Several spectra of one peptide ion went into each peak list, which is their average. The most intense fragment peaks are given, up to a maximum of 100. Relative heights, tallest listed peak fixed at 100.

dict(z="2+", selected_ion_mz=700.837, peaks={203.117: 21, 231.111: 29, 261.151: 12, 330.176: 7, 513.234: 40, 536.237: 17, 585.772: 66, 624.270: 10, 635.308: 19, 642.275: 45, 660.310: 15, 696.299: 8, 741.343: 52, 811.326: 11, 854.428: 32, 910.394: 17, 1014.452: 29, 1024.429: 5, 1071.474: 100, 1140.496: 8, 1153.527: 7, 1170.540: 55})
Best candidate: MVVGC[+57.0215]LVEHDNK
P(correct): 0.99
Alternatives: none
Modifications: carbamidomethylation on C5 | Cleavages seen: 9 of 11
Fragment matches: 203.117 a2; 231.111 b2; 261.151 y2; 330.176 b3; 513.234 y4; 536.237 y9^2; 585.772 y10^2; 624.270 y5-H2O; 635.308 y11^2; 642.275 y5; 660.310 b6; 741.343 y6; 854.428 y7; 1014.452 y8; 1071.474 y9; 1140.496 b10; 1153.527 y10-NH3; 1170.540 y10

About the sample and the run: The sample derives from Zea mays. For these spectra the fragmentation method was CID.